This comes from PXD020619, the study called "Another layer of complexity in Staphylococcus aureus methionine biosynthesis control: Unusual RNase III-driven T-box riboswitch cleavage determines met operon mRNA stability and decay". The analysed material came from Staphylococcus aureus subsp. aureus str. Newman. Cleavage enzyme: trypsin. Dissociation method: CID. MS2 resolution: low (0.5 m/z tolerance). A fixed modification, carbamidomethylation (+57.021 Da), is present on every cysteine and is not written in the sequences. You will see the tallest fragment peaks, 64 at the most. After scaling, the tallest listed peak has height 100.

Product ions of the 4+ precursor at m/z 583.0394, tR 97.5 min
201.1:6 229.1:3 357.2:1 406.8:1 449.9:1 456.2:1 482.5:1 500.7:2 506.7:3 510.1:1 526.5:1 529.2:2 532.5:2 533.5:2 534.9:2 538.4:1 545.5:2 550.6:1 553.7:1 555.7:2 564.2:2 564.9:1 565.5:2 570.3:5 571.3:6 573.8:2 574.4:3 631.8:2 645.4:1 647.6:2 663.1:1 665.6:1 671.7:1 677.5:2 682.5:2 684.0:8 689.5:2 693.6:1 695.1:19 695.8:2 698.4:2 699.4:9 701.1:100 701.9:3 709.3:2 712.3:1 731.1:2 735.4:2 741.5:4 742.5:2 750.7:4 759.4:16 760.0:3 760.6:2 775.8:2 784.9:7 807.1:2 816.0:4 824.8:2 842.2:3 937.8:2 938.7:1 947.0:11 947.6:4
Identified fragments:
| m/z | ion |
|---|---|
| 571.3 | y5 |
| 699.4 | y6 |
| 684.0 | y11²⁺ |
| 741.5 | y12²⁺ |
| 784.9 | y13²⁺ |
| 842.2 | y14²⁺ |
| 947.0 | y16²⁺ |
| 631.8 | y16³⁺ |
| 701.1 | y18³⁺ |
| 229.1 | b2 |
| 695.1 | b12²⁺ |
| 759.4 | b13²⁺ |
| 816.0 | b14²⁺ |
| 201.1 | a2 |
Best candidate: DIAHPINSDMR[+10.0083]QEIQDAVMK[+8.0142]
Estimated probability: 0.99
Modifications: a heavy SILAC label on R11 and a heavy SILAC label on K20
Molecular formula: C84[13C]12H159N23[15N]6O33S2
Theoretical neutral mass: 2328.1321 Da
Error: -1.6 ppm
Source protein: Putative septation protein SpoVG (spoVG, A6QEF1)
Organism: Staphylococcus aureus
Observed mass: 2328.128 Da